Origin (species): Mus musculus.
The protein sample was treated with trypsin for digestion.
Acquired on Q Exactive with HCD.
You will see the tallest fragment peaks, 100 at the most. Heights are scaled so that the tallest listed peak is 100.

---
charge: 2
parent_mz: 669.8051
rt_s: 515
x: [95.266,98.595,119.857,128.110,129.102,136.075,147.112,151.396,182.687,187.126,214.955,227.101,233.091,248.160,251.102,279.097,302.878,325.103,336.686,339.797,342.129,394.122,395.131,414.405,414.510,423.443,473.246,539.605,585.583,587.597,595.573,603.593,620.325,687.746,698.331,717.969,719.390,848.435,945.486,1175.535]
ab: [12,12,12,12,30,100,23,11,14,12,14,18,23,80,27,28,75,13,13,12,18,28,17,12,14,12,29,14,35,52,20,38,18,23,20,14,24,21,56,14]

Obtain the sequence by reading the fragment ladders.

Neutral mass 1337.596 Da (precursor m/z 669.8051, 2+).

y series, read from the C-terminus, beginning at water plus a proton (19.018):
y1 147.112: +128.094 = K
y2 248.160: +101.048 = T
y(n) 620.325: +372.165 = maybe W + W
y(n) 719.390: +99.065 = V
y(n) 848.435: +129.045 = E
y(n) 945.486: +97.051 = P
y(n) 1175.535: +230.049 = maybe D + D
Remainder from the last y ion to MH+: 163.07 = Y

b ions read from the N-terminal end; the starting point is a proton (1.007):
b2 279.097: +278.090 = a gap that fits D + Y, or F + M, or M + M(+15.99) (order open)
b3 394.122: +115.025 = D

Across the two ladders, b 279.097 to the complement of y 1175.535: 115.02 = D

What the steps support is YDDPEV<gap 372.165>TK; they leave the rest open.

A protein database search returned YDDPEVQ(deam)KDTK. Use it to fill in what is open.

372.165 = Q(deam)KD (calculated 372.164)
Whole peptide: calculated 1337.599 Da, measured 1337.596.

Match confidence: fairly high, 85%
Peak annotations:
| m/z | ion |
|---|---|
| 136.075 | Y immonium |
| 248.160 | y2 |
| 945.486 | y8 |
| 129.102 | y1-H2O |
| 473.246 | y8^2 |
| 394.122 | b3 |
| 279.097 | b2 |
| 251.102 | a2 |
| 719.390 | y6 |
| 147.112 | y1 |
| 848.435 | y7 |
| 698.331 | internal-PEVQ(deam)KD |
| 342.129 | internal-DPE |
| 227.101 | internal-PE |
| 620.325 | y5 |
| 1175.535 | y10 |